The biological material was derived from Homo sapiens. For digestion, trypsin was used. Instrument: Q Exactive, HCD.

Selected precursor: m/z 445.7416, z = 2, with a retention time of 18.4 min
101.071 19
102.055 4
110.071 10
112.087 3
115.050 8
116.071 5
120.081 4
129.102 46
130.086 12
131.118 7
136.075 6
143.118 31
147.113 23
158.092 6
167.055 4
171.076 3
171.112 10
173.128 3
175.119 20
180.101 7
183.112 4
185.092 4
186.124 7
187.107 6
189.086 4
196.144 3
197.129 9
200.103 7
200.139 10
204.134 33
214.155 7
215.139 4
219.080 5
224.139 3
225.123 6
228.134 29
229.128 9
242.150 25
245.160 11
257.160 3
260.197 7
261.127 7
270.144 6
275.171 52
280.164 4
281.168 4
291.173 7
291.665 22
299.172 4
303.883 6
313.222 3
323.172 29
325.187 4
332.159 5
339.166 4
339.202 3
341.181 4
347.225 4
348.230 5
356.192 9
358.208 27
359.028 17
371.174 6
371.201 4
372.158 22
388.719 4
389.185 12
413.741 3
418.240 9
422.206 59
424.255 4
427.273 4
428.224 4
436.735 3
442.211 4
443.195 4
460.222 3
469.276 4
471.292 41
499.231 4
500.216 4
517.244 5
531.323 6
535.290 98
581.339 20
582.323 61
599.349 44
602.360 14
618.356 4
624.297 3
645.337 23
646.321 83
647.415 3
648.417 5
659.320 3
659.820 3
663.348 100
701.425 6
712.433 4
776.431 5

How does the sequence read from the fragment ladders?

The 2+ precursor at m/z 445.7416 corresponds to a neutral mass of 889.469 Da.

For the y series, read from the C-terminus and start from water plus a proton (19.018):
y1 147.113: +128.095 = K
y2 204.134: +57.021 = G
y3 275.171: +71.037 = A
y4 422.206: +147.035 = M(+15.99)
y5 535.290: +113.084 = L/I
y6 663.348: +128.058 = Q
y7 776.431: +113.083 = L/I
From: last y ion; to: whole peptide (MH+); difference: 114.04 = a gap consistent with N, or G + G

Beginning at a proton (1.007), read the b ions from the N-terminus:
b 115.050: +114.043 = a gap consistent with N, or G + G
b 228.134: +113.084 = L/I
b 356.192: +128.058 = Q
b 469.276: +113.084 = L/I

That gives <114.043>LQLM[+15.9949]AGK; these steps do not settle the rest. Each L may be isoleucine.

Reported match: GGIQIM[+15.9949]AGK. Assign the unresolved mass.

114.043 Da is GG, whose residues add up to 114.043.
Calculated mass 889.469 Da; observed 889.469 Da.

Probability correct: 99%
Marked peaks: 101.071 = immonium Q | 115.050 = b2 | 129.102 = y1-H2O | 130.086 = y1-NH3 | 143.118 = int(GI-CO) | 147.113 = y1 | 171.112 = int(GI) | 186.124 = y2-H2O | 187.107 = y2-NH3 | 200.139 = a3 | 204.134 = y2 | 214.155 = int(IQ-CO) | 219.080 = int(M[+15.9949]A) | 228.134 = b3 | 242.150 = int(IQ) | 257.160 = y3-H2O | 261.127 = int(IM[+15.9949]) | 275.171 = y3 | 299.172 = int(GIQ) | 339.166 = b4-NH3 | 356.192 = b4 | 358.208 = y4-CH4SO | 388.719 = y7^2 | 389.185 = int(QIM[+15.9949]) | 413.741 = prec-CH4SO^2 | 422.206 = y4 | 436.735 = prec-H2O^2 | 460.222 = int(QIM[+15.9949]A) | 469.276 = b5 | 471.292 = y5-CH4SO | 535.290 = y5 | 599.349 = y6-CH4SO | 646.321 = y6-NH3 | 663.348 = y6 | 712.433 = y7-CH4SO | 776.431 = y7